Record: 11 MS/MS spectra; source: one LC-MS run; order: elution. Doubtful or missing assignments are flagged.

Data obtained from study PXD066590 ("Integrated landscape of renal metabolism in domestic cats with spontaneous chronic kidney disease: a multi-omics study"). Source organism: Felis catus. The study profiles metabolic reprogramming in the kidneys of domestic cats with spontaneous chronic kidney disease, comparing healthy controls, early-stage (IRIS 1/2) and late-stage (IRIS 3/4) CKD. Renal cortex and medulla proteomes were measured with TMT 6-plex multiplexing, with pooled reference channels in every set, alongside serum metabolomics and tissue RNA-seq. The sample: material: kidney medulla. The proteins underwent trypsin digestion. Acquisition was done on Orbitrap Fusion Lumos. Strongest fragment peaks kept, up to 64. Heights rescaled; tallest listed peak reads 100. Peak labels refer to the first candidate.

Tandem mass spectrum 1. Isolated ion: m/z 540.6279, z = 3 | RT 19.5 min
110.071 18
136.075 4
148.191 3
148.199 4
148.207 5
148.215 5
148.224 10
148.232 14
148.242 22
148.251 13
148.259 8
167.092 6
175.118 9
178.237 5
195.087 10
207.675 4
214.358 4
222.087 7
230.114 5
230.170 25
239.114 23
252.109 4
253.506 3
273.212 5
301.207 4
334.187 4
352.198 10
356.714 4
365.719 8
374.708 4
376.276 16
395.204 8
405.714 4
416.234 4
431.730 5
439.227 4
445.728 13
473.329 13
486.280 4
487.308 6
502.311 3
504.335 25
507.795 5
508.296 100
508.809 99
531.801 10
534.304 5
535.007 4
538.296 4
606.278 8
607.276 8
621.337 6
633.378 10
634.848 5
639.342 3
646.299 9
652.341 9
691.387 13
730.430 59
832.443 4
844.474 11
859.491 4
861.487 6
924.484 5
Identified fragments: immonium H = 110.071, whole tag = 230.170, b2 = 239.114, b3-H2O = 334.187, b3 = 352.198, y4-H2O(2+) = 356.714, y4(2+) = 365.719, y1 = 376.276, b4 = 439.227, b8(2+) = 445.728, y2-NH3 = 487.308, y2 = 504.335, b5-H2O = 534.304, b6-H2O = 621.337, y3 = 633.378, y9(2+) = 634.848, b6 = 639.342, y10(2+) = 691.387, y4 = 730.430, y5 = 844.474
Proposed sequence: THLSLSHNPEQK(+229.16) (99%)
Modifications: a TMT 6/10/11-plex tag on K12
Organism: Felis catus

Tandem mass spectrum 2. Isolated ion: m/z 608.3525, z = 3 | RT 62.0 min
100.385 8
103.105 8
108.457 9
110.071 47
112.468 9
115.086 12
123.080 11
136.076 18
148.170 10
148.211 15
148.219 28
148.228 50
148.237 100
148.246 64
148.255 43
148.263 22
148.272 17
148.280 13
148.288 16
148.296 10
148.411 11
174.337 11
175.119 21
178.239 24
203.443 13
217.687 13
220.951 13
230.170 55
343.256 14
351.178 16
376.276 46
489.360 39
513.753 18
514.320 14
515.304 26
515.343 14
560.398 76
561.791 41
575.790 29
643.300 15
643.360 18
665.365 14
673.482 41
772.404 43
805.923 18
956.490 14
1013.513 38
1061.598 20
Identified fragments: immonium H = 110.071, whole tag = 230.170, b1 = 343.256, y1 = 376.276, y2 = 489.360, b3 = 515.304, y3 = 560.398, b9(2+) = 575.790, b4 = 643.360, y4 = 673.482, b5 = 772.404, b7 = 956.490, b8 = 1013.513
Proposed sequence: (+229.16)-LGN(+0.98)QEPSGHIALK(+229.16) (85%); else (+229.16)-LGNQ(+0.98)EPSGHIALK(+229.16) (15%)
Modifications: a TMT 6/10/11-plex tag on the N-terminus, deamidation on N3 and a TMT 6/10/11-plex tag on K13
Organism: Felis catus

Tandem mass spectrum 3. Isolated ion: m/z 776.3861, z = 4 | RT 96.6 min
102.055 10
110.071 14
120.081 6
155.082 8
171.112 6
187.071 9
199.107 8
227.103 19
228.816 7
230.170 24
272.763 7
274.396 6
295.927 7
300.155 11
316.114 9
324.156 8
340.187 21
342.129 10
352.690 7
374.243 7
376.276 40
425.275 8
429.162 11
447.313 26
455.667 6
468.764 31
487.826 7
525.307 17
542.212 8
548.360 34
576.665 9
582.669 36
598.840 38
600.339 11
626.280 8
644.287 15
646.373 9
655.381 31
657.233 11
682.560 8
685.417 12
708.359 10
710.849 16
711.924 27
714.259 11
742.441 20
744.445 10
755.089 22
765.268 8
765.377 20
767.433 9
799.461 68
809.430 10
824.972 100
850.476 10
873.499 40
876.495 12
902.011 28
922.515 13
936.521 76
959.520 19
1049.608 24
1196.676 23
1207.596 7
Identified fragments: immonium E = 102.055, immonium H = 110.071, immonium F = 120.081, int. GP = 155.082, b2 = 171.112, int. GE = 187.071, int. PE-CO = 199.107, int. PE = 227.103, whole tag = 230.170, b3 = 300.155, int. GEE = 316.114, int. PPE = 324.156, int. PEL = 340.187, int. PED = 342.129, int. LLF = 374.243, y1 = 376.276, int. SPED = 429.162, y2 = 447.313, y7(2+) = 468.764, y8(2+) = 525.307, int. PEDAE = 542.212, y3 = 548.360, y14(3+) = 582.669, y9(2+) = 598.840, int. PELLF = 600.339, b6-H2O = 626.280, b6 = 644.287, y10-H2O(2+) = 646.373, y10(2+) = 655.381, int. PEDAED = 657.233, y4 = 685.417, y11(2+) = 711.924, y5 = 742.441, y6 = 799.461, y13(2+) = 824.972, y14(2+) = 873.499, y15(2+) = 902.011, y7 = 936.521, y16(2+) = 959.520, y8 = 1049.608, y9 = 1196.676
Proposed sequence: IGEEQSPEDAEDGPPELLFIHGGHTAK(+229.16) (99%)
Modifications: a TMT 6/10/11-plex tag on K27
Organism: Felis catus

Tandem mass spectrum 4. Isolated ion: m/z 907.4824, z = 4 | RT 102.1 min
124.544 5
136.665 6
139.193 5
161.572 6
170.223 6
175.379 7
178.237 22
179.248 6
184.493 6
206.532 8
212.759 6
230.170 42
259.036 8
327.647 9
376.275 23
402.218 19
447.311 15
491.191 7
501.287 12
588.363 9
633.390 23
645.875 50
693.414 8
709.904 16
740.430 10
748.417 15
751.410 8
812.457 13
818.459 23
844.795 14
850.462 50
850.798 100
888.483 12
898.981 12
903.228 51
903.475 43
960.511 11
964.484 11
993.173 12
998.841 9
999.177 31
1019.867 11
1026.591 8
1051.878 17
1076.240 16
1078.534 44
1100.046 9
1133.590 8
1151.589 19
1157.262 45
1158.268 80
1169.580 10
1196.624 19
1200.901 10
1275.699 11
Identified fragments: whole tag = 230.170, y1 = 376.275, b2 = 402.218, y2 = 447.311, b3 = 501.287, b7(2+) = 588.363, y3 = 633.390, b8(2+) = 645.875, b9(2+) = 709.904, b14(3+) = 740.430, y4 = 748.417, b6 = 818.459, b18(3+) = 850.462, b18(3+) iso1 = 850.798, b19(3+) = 888.483, precursor-NH3(4+) = 903.228, precursor-NH3(4+) iso1 = 903.475, b21(3+) = 960.511, y6 = 964.484, b22(3+) = 998.841, y7 = 1078.534
Proposed sequence: (+229.16)-GDVAFVK(+229.16)DQTVK(+229.16)ENTGGN(+0.98)NSEDWAK(+229.16) (40%); else (+229.16)-GDVAFVK(+229.16)DQTVK(+229.16)EN(+0.98)TGGNNSEDWAK(+229.16) (30%); else (+229.16)-GDVAFVK(+229.16)DQTVK(+229.16)ENTGGNN(+0.98)SEDWAK(+229.16) (20%)
Organism: Felis catus

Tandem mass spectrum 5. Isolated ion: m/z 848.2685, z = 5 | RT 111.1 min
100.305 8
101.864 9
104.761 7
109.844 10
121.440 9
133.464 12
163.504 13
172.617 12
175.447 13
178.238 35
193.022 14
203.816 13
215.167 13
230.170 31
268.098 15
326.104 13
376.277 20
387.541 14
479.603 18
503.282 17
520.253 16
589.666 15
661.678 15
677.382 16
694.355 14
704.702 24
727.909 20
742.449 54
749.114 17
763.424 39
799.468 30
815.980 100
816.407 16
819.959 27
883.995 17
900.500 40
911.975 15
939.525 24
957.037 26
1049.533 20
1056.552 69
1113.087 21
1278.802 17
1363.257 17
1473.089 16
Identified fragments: whole tag = 230.170, y1 = 376.277, b12(3+) = 589.666, b8(2+) = 677.382, b15(3+) = 704.702, b9(2+) = 727.909, y9(2+) = 742.449, b10(2+) = 763.424, y10(2+) = 799.468, b11(2+) = 819.959, b12(2+) = 883.995, y12(2+) = 900.500, y13(2+) = 957.037, b15(2+) = 1056.552, b16(2+) = 1113.087
Proposed sequence: (+229.16)-HTGENVK(+229.16)ETAIQTEDLVISDNPK(+229.16)EPQADLK(+229.16) picked at isotope +1 (90%)
Modifications: a TMT 6/10/11-plex tag on the N-terminus, a TMT 6/10/11-plex tag on K7, a TMT 6/10/11-plex tag on K23 and a TMT 6/10/11-plex tag on K30
Organism: Felis catus

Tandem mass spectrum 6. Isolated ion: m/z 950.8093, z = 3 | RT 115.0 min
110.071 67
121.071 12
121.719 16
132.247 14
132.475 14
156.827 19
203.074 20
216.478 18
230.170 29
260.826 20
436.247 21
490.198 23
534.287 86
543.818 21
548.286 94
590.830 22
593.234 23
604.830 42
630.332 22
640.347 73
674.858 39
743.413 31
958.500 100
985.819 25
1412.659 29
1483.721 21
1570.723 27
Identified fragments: immonium H = 110.071, whole tag = 230.170, b9(2+) = 548.286, b10(2+) = 604.830, b4 = 630.332, b11(2+) = 640.347, b12-H2O(2+) = 674.858, b5 = 743.413, b8 = 958.500, y13 = 1412.659, y14 = 1483.721, y15 = 1570.723
Proposed sequence: (+229.16)-AAEELASGHLASAFTASQEAVTSSER picked at isotope +1 (90%)
Modifications: a TMT 6/10/11-plex tag on the N-terminus
Organism: Felis catus

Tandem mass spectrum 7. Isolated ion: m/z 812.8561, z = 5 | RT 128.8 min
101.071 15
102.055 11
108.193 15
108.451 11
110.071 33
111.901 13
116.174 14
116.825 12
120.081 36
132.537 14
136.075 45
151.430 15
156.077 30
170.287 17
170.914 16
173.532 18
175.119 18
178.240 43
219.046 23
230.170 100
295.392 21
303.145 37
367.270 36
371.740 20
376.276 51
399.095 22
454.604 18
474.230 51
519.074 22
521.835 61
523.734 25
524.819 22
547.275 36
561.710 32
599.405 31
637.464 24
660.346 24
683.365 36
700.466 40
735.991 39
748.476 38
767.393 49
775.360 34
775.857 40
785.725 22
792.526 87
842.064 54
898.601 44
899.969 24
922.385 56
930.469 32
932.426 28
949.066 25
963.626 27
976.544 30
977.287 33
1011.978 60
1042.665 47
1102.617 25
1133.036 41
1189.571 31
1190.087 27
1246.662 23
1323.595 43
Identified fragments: immonium E = 102.055, whole tag = 230.170, y2(2+) = 367.270, y1 = 376.276, y5(2+) = 521.835, b3 = 547.275, y9(3+) = 561.710, y10(3+) = 599.405, y6(2+) = 700.466, y7(2+) = 735.991, y8(2+) = 792.526, y9(2+) = 842.064, y10(2+) = 898.601, b6 = 922.385, b14(2+) = 1011.978, y5 = 1042.665, b16(2+) = 1133.036, b17(2+) = 1189.571
Proposed sequence: (+229.16)-AMDEMN(+0.98)GK(+229.16)EIEGEEIEIVLAK(+229.16)PPDK(+229.16)K(+229.16) (85%); else anything else (15%)
Modifications: a TMT 6/10/11-plex tag on the N-terminus, deamidation on N6, a TMT 6/10/11-plex tag on K8, a TMT 6/10/11-plex tag on K21, a TMT 6/10/11-plex tag on K25 and a TMT 6/10/11-plex tag on K26
Organism: Felis catus

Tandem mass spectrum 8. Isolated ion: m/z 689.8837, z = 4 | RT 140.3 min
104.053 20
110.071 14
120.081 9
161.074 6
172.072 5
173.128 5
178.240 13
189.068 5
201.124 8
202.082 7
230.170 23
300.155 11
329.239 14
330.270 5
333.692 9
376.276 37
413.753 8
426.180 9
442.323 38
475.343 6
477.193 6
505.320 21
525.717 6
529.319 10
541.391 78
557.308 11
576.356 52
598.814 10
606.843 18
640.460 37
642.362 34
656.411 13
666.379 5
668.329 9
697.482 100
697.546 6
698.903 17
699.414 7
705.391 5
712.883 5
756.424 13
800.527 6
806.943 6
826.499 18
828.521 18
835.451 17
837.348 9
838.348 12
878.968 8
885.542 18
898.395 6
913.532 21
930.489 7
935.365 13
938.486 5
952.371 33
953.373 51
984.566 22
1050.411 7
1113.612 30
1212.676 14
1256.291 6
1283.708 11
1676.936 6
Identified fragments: immonium M = 104.053, immonium H = 110.071, int. GM-CO = 161.074, int. GN = 172.072, int. GM = 189.068, int. NS = 202.082, whole tag = 230.170, int. DIA = 300.155, b1 = 329.239, y1 = 376.276, y5(2+) = 413.753, b2 = 442.323, y2 = 505.320, b3 = 541.391, y8(2+) = 557.308, y3 = 576.356, y9(2+) = 606.843, b4 = 640.460, y10(2+) = 642.362, b5 = 697.482, y11(2+) = 698.903, y12(2+) = 756.424, a6 = 800.527, y13(2+) = 806.943, y5 = 826.499, b6 = 828.521, y14(2+) = 835.451, y15(2+) = 878.968, b7 = 885.542, y6 = 913.532, y7 = 984.566, y8 = 1113.612, y9 = 1212.676, y10 = 1283.708
Proposed sequence: (+229.16)-VLVVGMGNSGTDIAVEASHLAEK(+229.16) picked at isotope +1 (99%)
Modifications: a TMT 6/10/11-plex tag on the N-terminus and a TMT 6/10/11-plex tag on K23
Organism: Felis catus

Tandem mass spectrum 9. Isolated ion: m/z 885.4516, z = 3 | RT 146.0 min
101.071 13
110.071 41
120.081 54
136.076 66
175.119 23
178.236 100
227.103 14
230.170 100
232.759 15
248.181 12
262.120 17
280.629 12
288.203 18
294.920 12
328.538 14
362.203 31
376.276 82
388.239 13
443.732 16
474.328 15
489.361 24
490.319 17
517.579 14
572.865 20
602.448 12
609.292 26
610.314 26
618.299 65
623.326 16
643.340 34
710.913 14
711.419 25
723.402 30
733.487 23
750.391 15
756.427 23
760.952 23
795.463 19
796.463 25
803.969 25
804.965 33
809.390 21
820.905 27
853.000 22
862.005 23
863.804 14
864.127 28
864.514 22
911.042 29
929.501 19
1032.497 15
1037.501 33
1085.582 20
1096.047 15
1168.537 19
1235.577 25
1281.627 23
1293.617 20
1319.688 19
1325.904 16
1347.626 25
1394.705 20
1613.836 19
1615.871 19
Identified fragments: immonium H = 110.071, immonium F = 120.081, immonium Y = 136.076, y1 = 175.119, whole tag = 230.170, y2 = 288.203, b5(2+) = 362.203, b6(2+) = 443.732, b9-H2O(2+) = 609.292, b4 = 610.314, b9(2+) = 618.299, y5 = 643.340, b5 = 723.402, y6 = 756.427, y9 = 1085.582, b9 = 1235.577, y11 = 1319.688
Proposed sequence: (+229.16)-HGGELYFSDVYASLELPEEIR picked at isotope +1 (99%)
Modifications: a TMT 6/10/11-plex tag on the N-terminus
Organism: Felis catus

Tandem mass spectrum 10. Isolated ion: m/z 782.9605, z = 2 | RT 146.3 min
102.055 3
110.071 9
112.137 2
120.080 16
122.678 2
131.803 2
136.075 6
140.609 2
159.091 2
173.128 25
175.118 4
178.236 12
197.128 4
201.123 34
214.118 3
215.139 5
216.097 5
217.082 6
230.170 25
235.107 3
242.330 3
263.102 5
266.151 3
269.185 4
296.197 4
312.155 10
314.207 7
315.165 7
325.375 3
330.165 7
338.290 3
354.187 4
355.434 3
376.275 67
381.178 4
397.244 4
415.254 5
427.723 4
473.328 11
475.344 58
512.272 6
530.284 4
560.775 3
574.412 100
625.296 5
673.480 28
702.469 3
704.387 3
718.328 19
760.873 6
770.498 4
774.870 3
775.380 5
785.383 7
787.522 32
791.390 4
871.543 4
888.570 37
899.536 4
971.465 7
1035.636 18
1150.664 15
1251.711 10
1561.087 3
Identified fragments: immonium F = 120.080, a2 = 173.128, int. LT-H2O = 197.128, b2 = 201.123, int. NV = 214.118, int. LT = 215.139, int. TN = 216.097, int. TD = 217.082, whole tag = 230.170, int. DF-CO = 235.107, int. DF = 263.102, b3-H2O = 296.197, int. LTD-H2O = 312.155, b3 = 314.207, int. TNV = 315.165, int. LTD = 330.165, y1 = 376.275, b4-H2O = 397.244, b4 = 415.254, y2 = 475.344, b5-H2O = 512.272, b5 = 530.284, y3 = 574.412, y4 = 673.480, y5-NH3 = 770.498, y5 = 787.522, y6-NH3 = 871.543, y6 = 888.570, y7 = 1035.636, y8 = 1150.664, y9 = 1251.711
Proposed sequence: SLLTDFTNVVVK(+229.16) (99%)
Modifications: a TMT 6/10/11-plex tag on K12
Organism: Felis catus

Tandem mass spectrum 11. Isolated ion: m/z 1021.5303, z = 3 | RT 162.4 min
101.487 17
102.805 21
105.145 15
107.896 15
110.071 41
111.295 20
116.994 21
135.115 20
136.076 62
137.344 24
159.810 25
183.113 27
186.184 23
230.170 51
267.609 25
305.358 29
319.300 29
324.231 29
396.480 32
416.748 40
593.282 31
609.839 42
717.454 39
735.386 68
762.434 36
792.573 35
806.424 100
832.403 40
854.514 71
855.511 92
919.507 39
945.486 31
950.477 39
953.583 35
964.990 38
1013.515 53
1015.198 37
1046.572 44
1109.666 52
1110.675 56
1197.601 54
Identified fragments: immonium Y = 136.076, whole tag = 230.170, y5(2+) = 416.748, y9(2+) = 609.839, y4 = 717.454, b4 = 735.386, b5 = 806.424, b6 = 919.507, precursor-H2O(3+) = 1015.198, b8 = 1197.601
Proposed sequence: (+229.16)-NYLDAIYDVTVAFEGTIDDK(+229.16)GQR picked at isotope +1 (75%); else anything else (25%)